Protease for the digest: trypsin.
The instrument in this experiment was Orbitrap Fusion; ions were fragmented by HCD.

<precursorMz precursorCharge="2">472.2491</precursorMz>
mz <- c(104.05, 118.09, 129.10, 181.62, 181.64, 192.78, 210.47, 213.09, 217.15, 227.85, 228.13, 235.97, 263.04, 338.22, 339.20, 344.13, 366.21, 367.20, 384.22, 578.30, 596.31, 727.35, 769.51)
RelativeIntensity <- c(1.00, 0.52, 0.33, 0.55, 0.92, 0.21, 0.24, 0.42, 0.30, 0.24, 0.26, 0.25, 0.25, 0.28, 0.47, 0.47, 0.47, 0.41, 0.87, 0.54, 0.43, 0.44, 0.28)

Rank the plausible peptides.
QVGVPDMVV - 0.99

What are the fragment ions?
104.05: imm. M, 384.22: b4, 578.30: b6-18, 118.09: y1, 344.13: int PDM, 366.21: b4-18, 727.35: b7, 596.31: b6, 213.09: int PD, 367.20: b4-17, 217.15: y2, 228.13: b2

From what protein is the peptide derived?
Elongation factor Tu, chloroplastic (TUFA, P17745), residues 192 to 200 (not unique: other genes encoding it, 2).

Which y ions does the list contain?
y1 and y2.

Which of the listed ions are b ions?
b2, b4, b6 and b7.